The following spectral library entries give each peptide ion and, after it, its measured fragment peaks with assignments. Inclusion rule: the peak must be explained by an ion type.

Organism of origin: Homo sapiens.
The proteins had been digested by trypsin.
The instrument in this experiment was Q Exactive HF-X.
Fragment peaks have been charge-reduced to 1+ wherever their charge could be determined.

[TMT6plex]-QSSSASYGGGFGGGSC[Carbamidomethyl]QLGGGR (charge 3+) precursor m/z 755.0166
115.0503; 5.0 [int GG]
120.0809; 73.2 [Imm-F]
136.0759; 63.6 [Imm-Y]
158.0925; 3.4 [y1-NH3]
172.0718; 3.6 [int GGG]
175.1192; 7.0 [y1]
177.1024; 11.0 [int GF-CO]
205.0974; 5.2 [int GF]
230.1704; 13.7 [whole tag]
232.1409; 3.9 [y2]
262.1191; 4.5 [int GGF]
278.1134; 3.8 [int YGG]
289.0970; 6.4 [int C[Carbamidomethyl]Q]
289.1618; 10.2 [y3]
319.1407; 3.5 [int GGGF]
346.1836; 59.9 [y4]
358.2289; 11.8 [b1]
445.2619; 11.2 [b2]
459.2679; 23.2 [y5]
532.2937; 13.7 [b3]
570.3001; 3.5 [y6-NH3]
587.3266; 13.4 [y6]
601.3148; 11.2 [b4-H2O]
619.3254; 23.2 [b4]
662.3702; 7.9 [a5]
672.3521; 4.3 [b5-H2O]
690.3632; 32.7 [b5]
747.3562; 18.7 [y7]
749.4038; 7.7 [a6]
759.3857; 40.9 [b6-H2O]
777.3953; 55.5 [b6]
834.3892; 14.1 [y8]
891.4112; 22.1 [y9]
912.4666; 8.1 [a7]
922.4490; 9.4 [b7-H2O]
940.4573; 11.1 [b7]
948.4320; 36.6 [y10]
988.4276; 3.6 [y11-NH3]
997.4795; 16.7 [b8]
1005.4540; 100.0 [y11]
1054.5006; 13.6 [b9]
1083.5286; 3.8 [a10]
1111.5229; 37.3 [b10]
1152.5211; 9.9 [y12]
1209.5408; 4.9 [y13]
1266.5598; 9.3 [y14]
1323.5840; 16.2 [y15]
Posterior probability: 0.99

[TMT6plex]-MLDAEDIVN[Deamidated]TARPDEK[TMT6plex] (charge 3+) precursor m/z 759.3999
102.0549; 4.6 [Imm-E]
230.1703; 75.1 [whole tag]
333.2155; 6.1 [a1]
361.2105; 15.0 [b1]
376.2758; 31.6 [y1]
474.2948; 6.3 [b2]
505.3186; 16.4 [y2]
589.3228; 21.3 [b3]
660.3631; 4.5 [b4]
717.3992; 19.3 [y4]
789.4041; 5.3 [b5]
904.4295; 33.6 [b6]
1017.5148; 9.5 [b7]
1045.5850; 100.0 [y7]
1160.6121; 25.0 [y8]
1231.6068; 13.4 [b9]
1372.7642; 9.9 [y10]
1687.8727; 9.9 [y13]
Posterior probability: 0.99

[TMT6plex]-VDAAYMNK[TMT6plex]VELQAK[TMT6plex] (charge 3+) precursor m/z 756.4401
104.0527; 2.0 [Imm-M]
136.0757; 2.8 [Imm-Y]
230.1703; 45.8 [whole tag]
301.2426; 6.3 [a1]
329.2378; 9.6 [b1]
376.2755; 13.6 [y1]
444.2669; 18.0 [b2]
447.3138; 9.0 [y2]
487.3097; 1.8 [a3]
515.3043; 5.9 [b3]
558.3466; 2.5 [y3-NH3]
575.3734; 6.9 [y3]
586.3414; 9.2 [b4]
688.4569; 8.0 [y4]
749.4052; 6.3 [b5]
817.4995; 10.0 [y5]
880.4429; 2.5 [b6]
916.5702; 5.0 [y6]
994.4863; 2.9 [b7]
1273.8281; 3.1 [y7]
1323.7526; 6.2 [a8]
1351.7473; 12.2 [b8]
1387.8711; 2.5 [y8]
1422.8220; 3.8 [a9]
1450.8160; 6.1 [b9]
1518.9115; 2.9 [y9]
1551.8643; 2.5 [a10]
1579.8594; 16.4 [b10]
1664.9496; 1.8 [y10-NH3]
1681.9742; 3.8 [y10]
1753.0139; 3.7 [y11]
1820.9987; 6.6 [b12]
1824.0483; 9.6 [y12]
1892.0331; 3.7 [b13]
1939.0779; 7.7 [y13]
2267.3113; 100.0 [precursor]
Posterior probability: 0.99

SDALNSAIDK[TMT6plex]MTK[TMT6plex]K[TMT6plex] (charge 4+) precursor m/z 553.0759
157.1335; 14.4 [int AL-CO]
175.0714; 19.0 [a2]
185.1284; 5.1 [int AL]
202.0822; 7.7 [int NS]
203.0663; 71.4 [b2]
230.1702; 47.2 [whole tag]
246.1083; 7.1 [a3]
256.0927; 5.1 [b3-H2O]
274.1035; 55.7 [b3]
376.2757; 29.1 [y1]
834.5803; 8.4 [y3]
965.6218; 11.7 [y4]
1322.8802; 62.2 [y5]
1437.9065; 23.3 [y6]
1550.9913; 30.7 [y7]
1622.0280; 49.0 [y8]
1709.0607; 70.4 [y9]
1806.0811; 28.7 [y10-NH3]
1823.1031; 100.0 [y10]
1919.1628; 12.3 [y11-NH3]
1936.1879; 23.1 [y11]
1990.2009; 5.6 [y12-NH3]
2007.2303; 6.7 [y12]
Posterior probability: 0.99